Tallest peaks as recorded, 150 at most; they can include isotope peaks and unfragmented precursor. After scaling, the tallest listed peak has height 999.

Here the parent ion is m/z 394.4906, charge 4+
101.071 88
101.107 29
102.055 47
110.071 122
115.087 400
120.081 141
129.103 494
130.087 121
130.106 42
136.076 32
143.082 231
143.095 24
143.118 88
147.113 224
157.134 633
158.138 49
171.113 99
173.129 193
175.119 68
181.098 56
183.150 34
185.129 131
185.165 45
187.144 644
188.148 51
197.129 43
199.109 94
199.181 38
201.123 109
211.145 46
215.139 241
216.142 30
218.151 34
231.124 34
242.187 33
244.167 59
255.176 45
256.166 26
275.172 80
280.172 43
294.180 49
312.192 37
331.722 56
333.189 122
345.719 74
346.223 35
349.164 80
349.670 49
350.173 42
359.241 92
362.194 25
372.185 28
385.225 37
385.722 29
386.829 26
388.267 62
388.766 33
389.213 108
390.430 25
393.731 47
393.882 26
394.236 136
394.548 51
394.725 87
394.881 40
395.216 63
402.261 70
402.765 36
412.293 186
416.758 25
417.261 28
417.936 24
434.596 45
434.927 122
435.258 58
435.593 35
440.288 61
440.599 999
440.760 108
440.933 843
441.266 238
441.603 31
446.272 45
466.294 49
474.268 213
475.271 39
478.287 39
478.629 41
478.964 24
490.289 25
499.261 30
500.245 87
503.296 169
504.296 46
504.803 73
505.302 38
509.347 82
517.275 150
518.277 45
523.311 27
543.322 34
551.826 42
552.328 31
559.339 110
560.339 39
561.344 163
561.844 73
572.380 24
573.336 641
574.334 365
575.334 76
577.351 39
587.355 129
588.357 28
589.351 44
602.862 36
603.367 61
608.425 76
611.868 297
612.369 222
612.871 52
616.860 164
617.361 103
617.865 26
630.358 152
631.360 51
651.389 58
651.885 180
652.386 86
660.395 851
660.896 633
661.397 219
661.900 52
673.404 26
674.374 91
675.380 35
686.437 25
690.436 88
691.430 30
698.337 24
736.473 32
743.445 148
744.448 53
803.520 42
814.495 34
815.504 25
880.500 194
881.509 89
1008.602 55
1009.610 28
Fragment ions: 147.113 [y1+] | 218.151 [y2+] | 275.172 [y3+] | 389.213 [y4+] | 517.275 [y5+] | 630.358 [y6+] | 743.445 [y7+] | 880.500 [y8+] | 1008.602 [y9+] | 504.803 [y9++] | 561.344 [y10++] | 611.868 [y11++] | 660.395 [y12++] | 440.599 [y12+++] | 143.082 [b2+] | 256.166 [b3+] | 416.758 [b8++] | 129.103 [y1-H2O+] | 130.087 [y1-NH3+] | 201.123 [y2-NH3+] | 372.185 [y4-NH3+] | 500.245 [y5-NH3+] | 602.862 [y11-H2O++] | 651.389 [y12-H2O++] | 651.885 [y12-NH3++] | 814.495 [b8-H2O+] | 115.087 [a2+] | 157.134 [internal AI-CO] | 171.113 [internal PT-CO] | 181.098 [internal PT-H2O] | 183.150 [internal IP-CO] | 185.129 [internal AI] | 187.144 [internal TI-CO] | 197.129 [internal TI-H2O] | 199.109 [internal PT] | 211.145 [internal IP] | 215.139 [internal TI] | 242.187 [internal IK] | 294.180 [internal IPT-H2O] | 312.192 [internal IPT] | 440.288 [internal PTIK] | 577.351 [internal PTIKH] | 690.436 [internal PTIKHL] | 101.071 [imm. Q] | 101.107 [imm. K] | 110.071 [imm. H] | 130.106 [y1-H2O+ 13C] | 158.138 [internal AI-CO 13C] | 188.148 [internal TI-CO 13C] | 216.142 [internal TI 13C] | 440.933 [y12+++ 13C] | 441.266 [y12+++ 13C2] | 441.603 [y12+++ 13C3] | 505.302 [y9++ 13C] | 518.277 [y5+ 13C] | 561.844 [y10++ 13C] | 612.369 [y11++ 13C] | 612.871 [y11++ 13C2] | 631.360 [y6+ 13C] | 652.386 [y12-NH3++ 13C] | 660.896 [y12++ 13C] | 661.397 [y12++ 13C2] | 661.900 [y12++ 13C3] | 744.448 [y7+ 13C] | 815.504 [b8-H2O+ 13C] | 881.509 [y8+ 13C] | 1009.610 [y9+ 13C]
Assignment: AAIPTIKHLIQNGAK - high
Molecular formula: C71H123N21O19; Calculated monoisotopic mass: 1573.9304 Da; Error: +1.8 ppm; Intensity explained: 65%; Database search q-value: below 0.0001

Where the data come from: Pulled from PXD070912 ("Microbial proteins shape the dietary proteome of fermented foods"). Experimental condition: material: tempeh; extract: SDS lysate, S-Trap tryptic peptides. Enzyme: trypsin. Mass spectrometer Orbitrap Exploris 480, fragmentation HCD.